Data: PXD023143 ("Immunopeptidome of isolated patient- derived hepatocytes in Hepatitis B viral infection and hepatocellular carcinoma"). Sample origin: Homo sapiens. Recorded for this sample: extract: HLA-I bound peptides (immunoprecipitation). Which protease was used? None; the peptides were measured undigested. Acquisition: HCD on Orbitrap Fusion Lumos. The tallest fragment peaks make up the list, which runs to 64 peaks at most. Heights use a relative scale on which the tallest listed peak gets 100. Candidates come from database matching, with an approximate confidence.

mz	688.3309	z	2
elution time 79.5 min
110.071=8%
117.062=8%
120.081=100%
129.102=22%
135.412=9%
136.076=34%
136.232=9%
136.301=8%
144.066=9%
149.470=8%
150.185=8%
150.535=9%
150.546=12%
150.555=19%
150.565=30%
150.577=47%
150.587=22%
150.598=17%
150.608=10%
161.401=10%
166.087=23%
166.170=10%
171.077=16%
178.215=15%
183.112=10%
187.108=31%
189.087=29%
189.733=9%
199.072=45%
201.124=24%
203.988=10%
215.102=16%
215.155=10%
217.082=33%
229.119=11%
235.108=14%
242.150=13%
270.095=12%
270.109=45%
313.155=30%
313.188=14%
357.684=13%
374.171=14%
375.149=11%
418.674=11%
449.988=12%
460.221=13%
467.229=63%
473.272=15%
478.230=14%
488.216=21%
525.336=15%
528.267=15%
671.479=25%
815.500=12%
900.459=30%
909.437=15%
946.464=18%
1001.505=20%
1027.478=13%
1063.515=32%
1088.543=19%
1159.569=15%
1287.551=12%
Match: DTASTGKTFPGFF
Est. probability: 0.99
PTMs: none
Measured neutral mass: 1374.647 Da
Marked peaks: 166.087 = y_1, 313.155 = y_2, 467.229 = y_4, 900.459 = y_8, 1001.505 = y_9, 1088.543 = y_10, 1159.569 = y_11, 217.082 = b_2, 375.149 = b_4, 909.437 = b_9, 1063.515 = b_11, 199.072 = b_2-H2O, 270.109 = b_3-H2O, 189.087 = a_2, 120.081 = F immonium